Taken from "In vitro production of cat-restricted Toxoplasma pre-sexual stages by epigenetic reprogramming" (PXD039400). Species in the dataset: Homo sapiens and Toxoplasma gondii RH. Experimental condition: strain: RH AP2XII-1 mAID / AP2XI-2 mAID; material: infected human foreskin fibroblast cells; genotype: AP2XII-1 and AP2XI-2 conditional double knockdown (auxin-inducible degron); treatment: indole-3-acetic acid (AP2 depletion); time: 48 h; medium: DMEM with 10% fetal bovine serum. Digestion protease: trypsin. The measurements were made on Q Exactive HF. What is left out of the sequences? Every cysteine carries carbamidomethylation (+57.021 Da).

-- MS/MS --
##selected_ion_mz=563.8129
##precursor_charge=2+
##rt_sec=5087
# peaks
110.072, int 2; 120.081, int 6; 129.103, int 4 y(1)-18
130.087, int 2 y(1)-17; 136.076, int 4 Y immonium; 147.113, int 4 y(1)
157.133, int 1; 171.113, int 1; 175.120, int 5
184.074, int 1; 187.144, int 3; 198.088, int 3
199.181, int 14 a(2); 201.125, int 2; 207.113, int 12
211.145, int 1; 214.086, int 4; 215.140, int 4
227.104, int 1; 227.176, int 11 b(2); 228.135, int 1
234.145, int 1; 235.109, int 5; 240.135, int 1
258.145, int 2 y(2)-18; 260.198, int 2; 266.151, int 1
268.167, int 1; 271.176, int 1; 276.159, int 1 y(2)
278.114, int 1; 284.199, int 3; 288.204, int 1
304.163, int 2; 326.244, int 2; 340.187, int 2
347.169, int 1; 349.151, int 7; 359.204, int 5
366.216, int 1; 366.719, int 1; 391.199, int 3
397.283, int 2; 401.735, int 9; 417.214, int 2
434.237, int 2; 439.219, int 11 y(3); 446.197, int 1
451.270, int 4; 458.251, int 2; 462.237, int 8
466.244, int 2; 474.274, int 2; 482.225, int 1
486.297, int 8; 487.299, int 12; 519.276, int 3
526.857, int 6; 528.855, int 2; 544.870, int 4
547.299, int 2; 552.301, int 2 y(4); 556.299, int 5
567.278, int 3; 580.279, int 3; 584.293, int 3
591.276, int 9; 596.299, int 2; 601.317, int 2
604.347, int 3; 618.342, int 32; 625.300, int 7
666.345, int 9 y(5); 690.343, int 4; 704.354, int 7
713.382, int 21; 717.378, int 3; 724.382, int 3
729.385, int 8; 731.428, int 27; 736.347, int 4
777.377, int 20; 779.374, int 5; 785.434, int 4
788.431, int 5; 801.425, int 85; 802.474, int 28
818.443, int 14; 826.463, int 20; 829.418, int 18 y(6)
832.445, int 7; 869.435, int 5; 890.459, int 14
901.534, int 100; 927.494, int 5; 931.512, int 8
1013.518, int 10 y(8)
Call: LLAYNIYEK (strong, 90%)
Modified residues: none
Molecular formula: C54H83N11O15
Calculated mass: 1125.6070 Da
Error: +3.8 ppm
Intensity explained: 13%
Bond coverage: 8 of 8
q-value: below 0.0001
Species: Toxoplasma gondii
Neutral mass: 1125.611 Da